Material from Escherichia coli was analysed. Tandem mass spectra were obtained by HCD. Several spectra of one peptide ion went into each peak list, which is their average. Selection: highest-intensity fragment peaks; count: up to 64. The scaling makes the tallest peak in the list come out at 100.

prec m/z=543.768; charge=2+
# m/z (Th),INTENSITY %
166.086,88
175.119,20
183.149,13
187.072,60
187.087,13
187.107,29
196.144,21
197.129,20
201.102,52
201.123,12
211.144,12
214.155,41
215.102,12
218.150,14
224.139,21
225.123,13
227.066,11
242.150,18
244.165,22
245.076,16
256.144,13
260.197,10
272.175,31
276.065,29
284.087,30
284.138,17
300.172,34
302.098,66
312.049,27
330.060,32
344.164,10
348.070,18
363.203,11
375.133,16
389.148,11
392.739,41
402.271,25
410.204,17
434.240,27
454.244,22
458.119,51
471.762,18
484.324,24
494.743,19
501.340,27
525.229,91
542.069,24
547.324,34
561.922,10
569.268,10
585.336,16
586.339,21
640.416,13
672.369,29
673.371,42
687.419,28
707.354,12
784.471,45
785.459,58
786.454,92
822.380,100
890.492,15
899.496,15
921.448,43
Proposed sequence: KYAALC(cam)DVF (confidence 99%)
Modified residues: carbamidomethylation on C6; Molecular formula: C50H75N11O14S; Matched intensity: 17%; Backbone bonds with an ion: 6 of 8; Source protein: Phosphoglycerate kinase (pgk, P0A799); Order taken from the database: K1-A3
Marked peaks: {"166.086": "y1", "363.203": "b3", "434.240": "b4", "547.324": "b5", "707.354": "b6", "822.380": "b7", "921.448": "b8"}